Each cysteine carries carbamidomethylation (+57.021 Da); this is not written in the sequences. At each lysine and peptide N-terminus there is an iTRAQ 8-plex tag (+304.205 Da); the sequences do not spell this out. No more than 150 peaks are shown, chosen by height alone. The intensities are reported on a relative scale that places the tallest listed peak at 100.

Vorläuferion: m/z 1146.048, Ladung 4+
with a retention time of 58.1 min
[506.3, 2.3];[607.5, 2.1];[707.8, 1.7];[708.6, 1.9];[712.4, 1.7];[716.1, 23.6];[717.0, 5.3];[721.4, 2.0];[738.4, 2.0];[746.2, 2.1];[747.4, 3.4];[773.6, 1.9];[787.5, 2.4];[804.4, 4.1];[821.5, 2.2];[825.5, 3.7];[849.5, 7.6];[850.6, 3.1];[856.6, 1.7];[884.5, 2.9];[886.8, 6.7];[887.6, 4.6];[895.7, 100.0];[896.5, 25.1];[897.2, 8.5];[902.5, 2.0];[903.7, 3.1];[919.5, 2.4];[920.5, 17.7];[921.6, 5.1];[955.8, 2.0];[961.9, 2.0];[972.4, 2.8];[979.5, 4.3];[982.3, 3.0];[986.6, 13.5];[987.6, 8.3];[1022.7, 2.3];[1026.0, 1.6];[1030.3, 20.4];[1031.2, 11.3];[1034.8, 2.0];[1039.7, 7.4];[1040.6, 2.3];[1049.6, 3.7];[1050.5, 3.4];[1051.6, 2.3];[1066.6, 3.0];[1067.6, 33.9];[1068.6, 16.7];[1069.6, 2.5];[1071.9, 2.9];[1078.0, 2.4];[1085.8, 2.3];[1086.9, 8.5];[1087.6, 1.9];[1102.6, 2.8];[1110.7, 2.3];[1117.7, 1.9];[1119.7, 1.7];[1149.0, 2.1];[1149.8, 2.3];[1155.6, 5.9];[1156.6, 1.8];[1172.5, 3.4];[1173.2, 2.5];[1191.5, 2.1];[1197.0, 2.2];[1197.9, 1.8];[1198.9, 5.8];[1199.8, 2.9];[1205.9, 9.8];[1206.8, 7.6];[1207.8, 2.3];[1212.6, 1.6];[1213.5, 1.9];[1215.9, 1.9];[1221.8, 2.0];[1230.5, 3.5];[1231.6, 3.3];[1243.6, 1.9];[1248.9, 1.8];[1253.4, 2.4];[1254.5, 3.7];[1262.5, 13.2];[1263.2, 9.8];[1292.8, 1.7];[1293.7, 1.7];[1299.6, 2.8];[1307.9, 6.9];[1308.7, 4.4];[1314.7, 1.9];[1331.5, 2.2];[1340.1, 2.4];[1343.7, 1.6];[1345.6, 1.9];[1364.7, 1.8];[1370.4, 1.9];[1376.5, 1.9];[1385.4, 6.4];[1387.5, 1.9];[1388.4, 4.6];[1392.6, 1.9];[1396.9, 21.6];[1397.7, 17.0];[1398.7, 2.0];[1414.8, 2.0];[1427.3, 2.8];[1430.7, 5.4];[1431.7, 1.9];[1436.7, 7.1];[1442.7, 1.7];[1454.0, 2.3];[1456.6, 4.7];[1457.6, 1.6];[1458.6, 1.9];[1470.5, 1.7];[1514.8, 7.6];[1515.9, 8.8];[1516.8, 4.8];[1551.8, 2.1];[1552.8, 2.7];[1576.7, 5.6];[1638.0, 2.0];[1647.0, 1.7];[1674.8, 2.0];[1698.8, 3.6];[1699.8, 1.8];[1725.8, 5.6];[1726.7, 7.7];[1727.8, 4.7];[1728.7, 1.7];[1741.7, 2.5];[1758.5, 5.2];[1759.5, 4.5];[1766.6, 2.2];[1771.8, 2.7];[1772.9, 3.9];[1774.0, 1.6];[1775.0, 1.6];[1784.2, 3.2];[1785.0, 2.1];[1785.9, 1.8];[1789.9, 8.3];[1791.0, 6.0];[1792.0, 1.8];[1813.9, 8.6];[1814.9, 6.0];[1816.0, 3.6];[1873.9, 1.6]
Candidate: SNTGGQAFPQCVFDHW(diox)QILPGDPFDNSSRPSQVVAETR (confidence 35%)
Matched peaks: 986.6 (y(9)+), 1430.7 (y(13)+), 716.1 (y(13)++), 1789.9 (y(16)+), 895.7 (y(16)++), 1030.3 (y(19)++), 1086.9 (y(20)++), 1515.9 (y(26)++), 506.3 (b(2)+), 607.5 (b(3)+), 721.4 (b(5)+), 849.5 (b(6)+), 920.5 (b(7)+), 1067.6 (b(8)+), 1551.8 (b(12)+), 1698.8 (b(13)+), 1813.9 (b(14)+), 1205.9 (b(18)++), 1262.5 (b(19)++), 1396.9 (b(22)++), 1772.9 (y(16)-NH3+), 902.5 (b(7)-H2O+), 1049.6 (b(8)-H2O+), 850.6 (b(6)+ 13C), 921.6 (b(7)+ 13C), 987.6 (y(9)+ 13C), 1068.6 (b(8)+ 13C), 1431.7 (y(13)+ 13C), 1699.8 (b(13)+ 13C), 1774.0 (y(16)-NH3+ 13C), 1791.0 (y(16)+ 13C), 1814.9 (b(14)+ 13C)

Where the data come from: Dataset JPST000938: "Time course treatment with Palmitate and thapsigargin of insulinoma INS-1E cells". The sample originates from Rattus rattus. Experimental condition: material: INS-1E insulinoma cells; strain: INS-1E. The digestion used trypsin. Instrument: LTQ Orbitrap Velos; fragmentation: CID. Fragments were measured at unit resolution, so match them within 0.5 m/z.